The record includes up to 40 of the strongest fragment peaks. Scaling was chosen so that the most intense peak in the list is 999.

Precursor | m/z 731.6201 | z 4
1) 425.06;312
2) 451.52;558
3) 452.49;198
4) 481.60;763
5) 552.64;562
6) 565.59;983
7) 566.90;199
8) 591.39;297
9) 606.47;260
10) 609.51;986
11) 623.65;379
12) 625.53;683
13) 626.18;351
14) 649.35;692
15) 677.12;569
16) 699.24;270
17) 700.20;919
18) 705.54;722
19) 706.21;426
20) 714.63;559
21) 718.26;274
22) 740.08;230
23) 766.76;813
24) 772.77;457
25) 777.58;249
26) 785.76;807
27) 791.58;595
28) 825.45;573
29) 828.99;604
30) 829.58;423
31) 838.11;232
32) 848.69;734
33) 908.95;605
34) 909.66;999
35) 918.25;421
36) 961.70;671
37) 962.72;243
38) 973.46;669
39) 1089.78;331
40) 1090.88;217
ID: (+304.21)-FIPEGLQC(+57.02)SC(+57.02)GPDWYTVGTK(+304.21) (99%)
Modifications: a TMTpro tag on the N-terminus, carbamidomethylation on C8, carbamidomethylation on C10 and a TMTpro tag on K20
Elemental formula: C119[13C]14H201N27[15N]4O38S2
Precursor mass error: -1.0 ppm
Bond coverage: 11 of 19
From protein: Short-wave-sensitive opsin 1 (Opn1sw, P51491)
Measured neutral mass: 2922.451 Da
Residues whose order the peaks leave open: F1-I2, P3-E4, S9-C10, P12-V17
Ions assigned:
451.52,y(1)
552.64,y(2)
565.59,b(2)
609.51,y(3)
714.63,y(10)²⁺
740.08,b(10)-H2O²⁺
777.58,b(11)²⁺
791.58,b(4)
838.11,y(12)²⁺
848.69,b(5)
918.25,y(13)²⁺
961.70,b(6)
962.72,b(6) 13C
1089.78,b(7)
1090.88,b(7) 13C

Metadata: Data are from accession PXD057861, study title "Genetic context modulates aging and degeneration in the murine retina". Sample species: Mus musculus. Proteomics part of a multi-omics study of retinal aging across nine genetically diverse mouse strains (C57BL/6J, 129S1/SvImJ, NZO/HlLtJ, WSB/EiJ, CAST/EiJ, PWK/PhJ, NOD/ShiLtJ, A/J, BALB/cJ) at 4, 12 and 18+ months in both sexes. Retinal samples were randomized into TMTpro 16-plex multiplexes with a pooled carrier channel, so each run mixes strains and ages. Cleaved with trypsin. MS instrument: Orbitrap Eclipse | fragmentation: CID. Fragment tolerance: 0.5 m/z.